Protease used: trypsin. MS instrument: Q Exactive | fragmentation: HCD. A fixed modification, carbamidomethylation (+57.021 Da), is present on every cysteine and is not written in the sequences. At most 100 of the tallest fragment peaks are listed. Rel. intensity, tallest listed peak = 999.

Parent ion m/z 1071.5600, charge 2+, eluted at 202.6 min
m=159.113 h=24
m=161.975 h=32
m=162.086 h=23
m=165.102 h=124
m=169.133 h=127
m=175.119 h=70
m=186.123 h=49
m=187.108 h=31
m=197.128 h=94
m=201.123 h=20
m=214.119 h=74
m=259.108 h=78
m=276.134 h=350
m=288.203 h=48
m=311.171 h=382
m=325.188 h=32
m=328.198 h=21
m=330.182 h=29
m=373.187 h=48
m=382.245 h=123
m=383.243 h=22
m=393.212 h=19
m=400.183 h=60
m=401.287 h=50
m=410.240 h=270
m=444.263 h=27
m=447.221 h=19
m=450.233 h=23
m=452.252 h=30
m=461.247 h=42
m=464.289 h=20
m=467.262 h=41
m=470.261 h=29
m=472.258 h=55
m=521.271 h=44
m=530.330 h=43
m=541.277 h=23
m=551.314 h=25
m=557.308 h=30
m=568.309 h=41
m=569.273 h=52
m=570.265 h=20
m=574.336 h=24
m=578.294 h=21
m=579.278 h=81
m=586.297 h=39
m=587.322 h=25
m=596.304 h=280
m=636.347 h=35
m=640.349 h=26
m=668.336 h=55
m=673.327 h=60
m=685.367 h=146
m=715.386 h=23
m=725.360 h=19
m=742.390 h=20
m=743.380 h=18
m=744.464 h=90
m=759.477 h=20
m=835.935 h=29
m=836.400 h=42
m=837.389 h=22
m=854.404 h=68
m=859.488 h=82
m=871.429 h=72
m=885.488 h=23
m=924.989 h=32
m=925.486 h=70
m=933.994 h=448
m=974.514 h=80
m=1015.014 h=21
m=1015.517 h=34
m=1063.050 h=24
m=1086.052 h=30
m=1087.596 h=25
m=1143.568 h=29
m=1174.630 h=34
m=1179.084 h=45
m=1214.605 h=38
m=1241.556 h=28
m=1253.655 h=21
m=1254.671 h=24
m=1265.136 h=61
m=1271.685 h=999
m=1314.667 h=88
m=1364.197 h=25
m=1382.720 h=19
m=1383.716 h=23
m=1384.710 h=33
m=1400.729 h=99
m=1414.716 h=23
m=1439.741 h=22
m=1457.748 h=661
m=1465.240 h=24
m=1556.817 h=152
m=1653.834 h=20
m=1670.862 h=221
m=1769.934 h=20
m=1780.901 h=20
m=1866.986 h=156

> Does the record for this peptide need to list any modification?
No modification to report.

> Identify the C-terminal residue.
Arginine [R].

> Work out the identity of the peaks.
* 175.12 = y1 +R
* 288.20 = y2 +L
* 401.29 = y3 +I
* 530.33 = y4 +E
* 744.46 = y6 +TI
* 859.49 = y7 +D
* 974.51 = y8 +D
* 1087.60 = y9 +I
* 1174.63 = y10 +S
* 1271.69 = y11 +P
* 636.35 = y11 2+
* 1400.73 = y12 +E
* 1457.75 = y13 +G
* 1556.82 = y14 +V
* 1670.86 = y15 +N
* 835.94 = y15 2+
* 1769.93 = y16 +V
* 1866.99 = y17 +P
* 933.99 = y17 2+
* 276.13 = b2 +FQ
* 373.19 = b3 +P
* 472.26 = b4 +V
* 586.30 = b5 +N
* 685.37 = b6 +V
* 742.39 = b7 +G
* 871.43 = b8 +E
* 1382.72 = y12-H2O
* 1439.74 = y13-H2O
* 1653.83 = y15-NH3
* 924.99 = y17-H2O 2+
* 925.49 = y17-NH3 2+
* 259.11 = b2-NH3
* 569.27 = b5-NH3
* 668.34 = b6-NH3
* 725.36 = b7-NH3
* 854.40 = b8-NH3
* 444.26 = a4
* 1063.05 = p-NH3 2+
* 169.13 = internal-PV-CO
* 186.12 = internal-VN-CO
* 197.13 = internal-PV
* 201.12 = internal-SI
* 214.12 = internal-VN
* 311.17 = internal-PVN
* 325.19 = internal-QPV
* 400.18 = internal-NVGE
* 410.24 = internal-PVNV
* 467.26 = internal-PVNVG
* 596.30 = internal-PVNVGE
* 1383.72 = y12-H2O 13C
* 1384.71 = y12-H2O 13C2

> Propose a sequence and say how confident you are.
1) FQPVNVGEPSIDDTIEILR	near certain

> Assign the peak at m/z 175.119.
The signal at m/z 175.119 is annotated y1: the last residue (R), charge 1+.

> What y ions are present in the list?
y1, y2, y3, y4, y6, y7, y8, y9, y10, y11, y12, y13, y14, y15, y16 and y17.

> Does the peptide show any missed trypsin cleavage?
No, none.